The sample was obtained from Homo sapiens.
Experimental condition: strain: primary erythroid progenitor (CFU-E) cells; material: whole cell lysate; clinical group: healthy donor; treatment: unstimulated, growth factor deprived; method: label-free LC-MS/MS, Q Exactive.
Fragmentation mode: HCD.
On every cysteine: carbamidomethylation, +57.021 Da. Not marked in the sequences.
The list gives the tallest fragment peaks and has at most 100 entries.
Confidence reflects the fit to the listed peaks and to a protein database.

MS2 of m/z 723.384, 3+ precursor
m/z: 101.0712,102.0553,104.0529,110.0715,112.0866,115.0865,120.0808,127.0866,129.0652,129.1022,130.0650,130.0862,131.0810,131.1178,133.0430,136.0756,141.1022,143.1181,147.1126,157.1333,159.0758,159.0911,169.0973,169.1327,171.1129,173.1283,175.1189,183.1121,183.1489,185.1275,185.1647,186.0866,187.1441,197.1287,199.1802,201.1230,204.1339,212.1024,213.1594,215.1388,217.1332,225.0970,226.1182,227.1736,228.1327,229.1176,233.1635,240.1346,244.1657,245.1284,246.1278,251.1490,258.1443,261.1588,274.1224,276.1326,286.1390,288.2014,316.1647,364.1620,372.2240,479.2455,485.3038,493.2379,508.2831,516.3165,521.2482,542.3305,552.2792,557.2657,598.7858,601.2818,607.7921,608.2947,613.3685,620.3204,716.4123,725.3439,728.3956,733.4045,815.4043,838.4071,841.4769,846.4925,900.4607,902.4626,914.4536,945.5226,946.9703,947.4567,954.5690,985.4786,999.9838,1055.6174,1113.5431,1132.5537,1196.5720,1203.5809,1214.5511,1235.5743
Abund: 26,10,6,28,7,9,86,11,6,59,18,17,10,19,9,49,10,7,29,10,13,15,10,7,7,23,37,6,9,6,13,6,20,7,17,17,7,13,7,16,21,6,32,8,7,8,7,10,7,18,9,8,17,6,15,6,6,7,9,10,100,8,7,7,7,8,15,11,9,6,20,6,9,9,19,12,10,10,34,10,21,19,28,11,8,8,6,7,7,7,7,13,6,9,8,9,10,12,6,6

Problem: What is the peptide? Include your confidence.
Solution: SAVIHSENFQTLLDAGLPQK (0.99)

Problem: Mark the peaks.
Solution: 101.0712: immonium Q; 102.0553: immonium E; 110.0715: immonium H; 120.0808: immonium F; 129.1022: y1-H2O; 130.0862: y1-NH3; 131.0810: a2; 147.1126: y1; 159.0758: b2; 240.1346: b3-H2O; 258.1443: b3; 372.2240: y3; 485.3038: y4; 493.2379: b9++; 508.2831: b5; 542.3305: y5; 557.2657: b10++; 598.7858: b11-H2O++; 607.7921: b11++; 608.2947: b11++ 13C; 613.3685: y6; 728.3956: y7; 838.4071: b8; 841.4769: y8; 954.5690: y9; 985.4786: b9; 1055.6174: y10; 1113.5431: b10; 1196.5720: b11-H2O

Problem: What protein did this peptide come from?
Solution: Heterogeneous nuclear ribonucleoprotein Q (SYNCRIP, O60506), residues 19 to 38.